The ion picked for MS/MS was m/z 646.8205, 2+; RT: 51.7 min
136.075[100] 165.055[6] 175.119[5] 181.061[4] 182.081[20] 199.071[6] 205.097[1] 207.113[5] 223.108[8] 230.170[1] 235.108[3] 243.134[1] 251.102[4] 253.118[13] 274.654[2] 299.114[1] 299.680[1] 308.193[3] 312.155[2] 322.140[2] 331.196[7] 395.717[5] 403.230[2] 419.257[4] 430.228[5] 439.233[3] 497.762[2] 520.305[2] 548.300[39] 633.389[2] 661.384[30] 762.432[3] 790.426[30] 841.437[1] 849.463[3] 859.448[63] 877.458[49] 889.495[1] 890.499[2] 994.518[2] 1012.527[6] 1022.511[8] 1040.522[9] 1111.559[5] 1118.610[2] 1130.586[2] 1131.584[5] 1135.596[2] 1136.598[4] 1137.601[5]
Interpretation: (+304.21)-NELESYAY (99%)
Calculated mass: 1291.6257 Da
Mass error: +0.6 ppm
Intensity explained: 82%
Backbone bonds with an ion: 7 of 7
From protein: Endoplasmic reticulum chaperone BiP (Hspa5, P20029)
Position in protein: 564-571
Neutral mass: 1291.626 Da
Marked peaks:
136.075[100](imm. Y) 165.055[6](?) 175.119[5](?) 181.061[4](?) 182.081[20](y(1)) 199.071[6](?) 205.097[1](?) 207.113[5](?) 223.108[8](internal SY-CO) 230.170[1](?) 235.108[3](y(2)-H2O) 243.134[1](internal EL) 251.102[4](internal SY) 253.118[13](y(2)) 274.654[2](?) 299.114[1](?) 299.680[1](?) 308.193[3](?) 312.155[2](?) 322.140[2](internal SYA) 331.196[7](?) 395.717[5](?) 403.230[2](?) 419.257[4](b(1)) 430.228[5](?) 439.233[3](?) 497.762[2](?) 520.305[2](a(2)) 548.300[39](b(2)) 633.389[2](a(3)) 661.384[30](b(3)) 762.432[3](a(4)) 790.426[30](b(4)) 841.437[1](?) 849.463[3](a(5)) 859.448[63](b(5)-H2O) 877.458[49](b(5)) 889.495[1](?) 890.499[2](?) 994.518[2](?) 1012.527[6](a(6)) 1022.511[8](b(6)-H2O) 1040.522[9](b(6)) 1111.559[5](b(7)) 1118.610[2](?) 1130.586[2](?) 1131.584[5](?) 1135.596[2](?) 1136.598[4](?) 1137.601[5](?)

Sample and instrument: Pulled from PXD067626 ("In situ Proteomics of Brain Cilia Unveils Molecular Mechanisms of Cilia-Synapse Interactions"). Organism(s): Mus musculus. The sample: extract: streptavidin-enriched biotinylated proteins; fraction: fraction 2. Enzyme used for proteolysis: trypsin. For these spectra the fragmentation method was HCD.